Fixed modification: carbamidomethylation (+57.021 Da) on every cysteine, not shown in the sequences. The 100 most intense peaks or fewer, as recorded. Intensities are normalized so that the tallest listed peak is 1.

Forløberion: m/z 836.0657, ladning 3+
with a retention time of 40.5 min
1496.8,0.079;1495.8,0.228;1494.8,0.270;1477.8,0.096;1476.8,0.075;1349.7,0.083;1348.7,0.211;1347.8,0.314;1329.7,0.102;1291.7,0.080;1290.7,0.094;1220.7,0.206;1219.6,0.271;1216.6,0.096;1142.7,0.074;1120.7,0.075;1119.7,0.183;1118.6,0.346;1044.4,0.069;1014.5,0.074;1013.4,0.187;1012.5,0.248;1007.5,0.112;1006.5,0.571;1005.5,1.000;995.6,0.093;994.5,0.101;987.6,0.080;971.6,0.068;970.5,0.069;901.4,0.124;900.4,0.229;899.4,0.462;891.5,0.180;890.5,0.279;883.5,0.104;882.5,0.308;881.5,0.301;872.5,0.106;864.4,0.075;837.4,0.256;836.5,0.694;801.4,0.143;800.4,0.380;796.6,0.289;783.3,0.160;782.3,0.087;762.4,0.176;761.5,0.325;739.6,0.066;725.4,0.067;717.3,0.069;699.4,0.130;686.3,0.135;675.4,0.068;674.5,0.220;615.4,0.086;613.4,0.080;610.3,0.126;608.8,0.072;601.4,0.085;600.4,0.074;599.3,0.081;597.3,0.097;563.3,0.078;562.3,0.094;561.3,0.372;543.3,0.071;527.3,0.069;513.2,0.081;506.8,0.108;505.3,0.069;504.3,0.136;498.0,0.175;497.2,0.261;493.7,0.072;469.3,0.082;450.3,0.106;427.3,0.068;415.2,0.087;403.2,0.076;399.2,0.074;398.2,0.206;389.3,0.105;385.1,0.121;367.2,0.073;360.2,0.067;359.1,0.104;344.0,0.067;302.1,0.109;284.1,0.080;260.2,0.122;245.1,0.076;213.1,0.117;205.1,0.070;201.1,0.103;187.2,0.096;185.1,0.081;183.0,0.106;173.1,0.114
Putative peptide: EASDPDANVIFGATIDESLGDEIK (0.99)
PTMs: none | Molecular formula: C107H168N26O43 | Calculated monoisotopic mass: 2505.1759 Da | Precursor mass error: -0.2 ppm | Intensity explained: 65% | Cleavages seen: 17 of 23
Explained peaks:
mz,ion
173.1,a2+
183.0,b2-H2O+
201.1,b2+
260.2,y2+ or a3+
385.1,b4-H2O+
389.3,y3+
403.2,b4+
504.3,y4+
543.3,y5-H2O+
561.3,y5+
562.3,y5+ M+1
597.3,b6-H2O+
608.8,b12++
610.3,y11++
615.4,b6+
674.5,y6+ or y13++
686.3,b7+
761.5,y7+
762.4,y7+ M+1
782.3,b8-H2O+
783.3,b8-NH3+
800.4,b8+
801.4,b8+ M+1
864.4,b17-H2O++
872.5,y8-H2O+
881.5,b9-H2O+
882.5,b9-NH3+
883.5,b9-NH3+ M+1
890.5,y8+
891.5,y8+ M+1
899.4,b9+
900.4,b9+ M+1
994.5,b10-H2O+
1005.5,y9+
1006.5,y9+ M+1
1012.5,b10+
1013.4,b10+ M+1
1118.6,y10+
1119.7,y10+ M+1
1216.6,b12+
1219.6,y11+
1220.7,y11+ M+1
1290.7,y12+
1291.7,y12+ M+1
1329.7,y13-H2O+
1347.8,y13+
1348.7,y13+ M+1
1476.8,y14-H2O+
1477.8,y14-NH3+
1494.8,y14+
1495.8,y14+ M+1

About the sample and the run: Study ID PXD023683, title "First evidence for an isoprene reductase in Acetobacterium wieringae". An anaerobic enrichment culture dominated by Acetobacterium wieringae (with a minor Comamonas sp.) was grown on H2/bicarbonate with or without isoprene to find proteins involved in isoprene reduction to methylbutene. Label-free comparative metaproteomics of replicate cultures from both conditions was combined with metagenome-assembled genomes. Protein digestion was performed with trypsin. Fragmentation: HCD; instrument: Orbitrap Fusion Lumos. Low-resolution MS/MS; allow 0.5 m/z on fragment masses.